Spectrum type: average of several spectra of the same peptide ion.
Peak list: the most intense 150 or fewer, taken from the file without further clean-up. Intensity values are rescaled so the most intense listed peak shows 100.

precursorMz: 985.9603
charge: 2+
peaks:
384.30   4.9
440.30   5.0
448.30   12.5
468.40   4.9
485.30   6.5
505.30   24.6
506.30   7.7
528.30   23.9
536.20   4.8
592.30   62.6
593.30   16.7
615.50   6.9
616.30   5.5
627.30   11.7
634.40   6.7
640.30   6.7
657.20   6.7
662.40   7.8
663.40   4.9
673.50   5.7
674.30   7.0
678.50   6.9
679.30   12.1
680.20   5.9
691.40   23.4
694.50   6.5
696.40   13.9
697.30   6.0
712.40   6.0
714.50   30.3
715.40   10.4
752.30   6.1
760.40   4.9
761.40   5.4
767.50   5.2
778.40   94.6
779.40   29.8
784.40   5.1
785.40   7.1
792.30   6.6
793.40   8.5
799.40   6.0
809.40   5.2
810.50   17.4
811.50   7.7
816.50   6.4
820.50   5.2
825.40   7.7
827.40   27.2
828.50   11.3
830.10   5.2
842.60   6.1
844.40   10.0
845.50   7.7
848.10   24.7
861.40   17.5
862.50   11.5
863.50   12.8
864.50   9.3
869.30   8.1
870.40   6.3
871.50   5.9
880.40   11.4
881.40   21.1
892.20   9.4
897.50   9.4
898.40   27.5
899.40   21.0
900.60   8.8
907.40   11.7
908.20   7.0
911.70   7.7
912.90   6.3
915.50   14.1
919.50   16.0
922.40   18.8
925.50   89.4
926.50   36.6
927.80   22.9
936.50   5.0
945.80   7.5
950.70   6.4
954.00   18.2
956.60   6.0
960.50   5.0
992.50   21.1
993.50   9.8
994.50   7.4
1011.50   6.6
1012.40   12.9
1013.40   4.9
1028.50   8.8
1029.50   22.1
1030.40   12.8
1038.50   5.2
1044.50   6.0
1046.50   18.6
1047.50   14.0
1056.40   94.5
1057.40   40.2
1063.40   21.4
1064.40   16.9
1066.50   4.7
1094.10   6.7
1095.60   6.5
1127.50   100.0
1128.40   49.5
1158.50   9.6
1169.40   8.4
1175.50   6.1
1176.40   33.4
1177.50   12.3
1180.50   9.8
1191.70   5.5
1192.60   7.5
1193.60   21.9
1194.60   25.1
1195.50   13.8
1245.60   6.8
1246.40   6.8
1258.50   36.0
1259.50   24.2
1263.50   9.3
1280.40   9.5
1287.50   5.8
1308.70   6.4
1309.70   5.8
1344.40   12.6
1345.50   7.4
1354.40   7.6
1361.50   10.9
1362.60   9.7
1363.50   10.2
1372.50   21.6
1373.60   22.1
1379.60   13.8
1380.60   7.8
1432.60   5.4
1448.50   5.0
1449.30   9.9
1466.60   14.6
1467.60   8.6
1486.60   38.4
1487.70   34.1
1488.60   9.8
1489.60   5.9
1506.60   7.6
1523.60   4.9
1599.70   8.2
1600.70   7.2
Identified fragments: 448.30 is y4 | 505.30 is y5 | 592.30 is y6 | 691.40 is y7 | 778.40 is y8 | 925.50 is y9 | 1056.40 is y10 | 1127.50 is y11 | 1258.50 is y12 | 1372.50 is y13 | 1486.60 is y14 | 1599.70 is y15 | 485.30 is b5 | 844.40 is b8 | 915.50 is b9 | 1046.50 is b10 | 1193.60 is b11 | 1379.60 is b13 | 1466.60 is b14 | 674.30 is y7-NH3 | 760.40 is y8-H2O | 761.40 is y8-NH3 | 1038.50 is y10-H2O | 468.40 is b5-NH3 | 696.40 is b7-NH3 | 827.40 is b8-NH3 | 897.50 is b9-H2O | 898.40 is b9-NH3 | 1028.50 is b10-H2O | 1029.50 is b10-NH3 | 1175.50 is b11-H2O | 1263.50 is b12-NH3 | 1506.60 is b15-NH3 | 816.50 is a8 | 506.30 is y5 isotope | 593.30 is y6 isotope | 697.30 is b7-NH3 isotope | 779.40 is y8 isotope | 828.50 is b8-NH3 isotope | 926.50 is y9 isotope | 1030.40 is b10-NH3 isotope | 1047.50 is b10 isotope | 1057.40 is y10 isotope | 1128.40 is y11 isotope | 1259.50 is y12 isotope | 1373.60 is y13 isotope | 1380.60 is b13 isotope | 1467.60 is b14 isotope | 1487.70 is y14 isotope | 1600.70 is y15 isotope
Match: GISNLNNMAMFSVSGPGM[Oxidation]K
P(correct): 0.99
Lower-ranked matches: none close
PTMs: oxidation on M18 | Molecular formula: C82H135N23O27S3 | Intensity explained: 55% | Bonds covered: 12 of 18 | Protein match: Bifunctional aspartokinase/homoserine dehydrogenase 1 (thrA, P00561) | Residues: 308-326 | Species: Escherichia coli

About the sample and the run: Sample origin: Escherichia coli. Note that fragmentation was by CID. The fragment scans are low resolution (about ±0.5 m/z).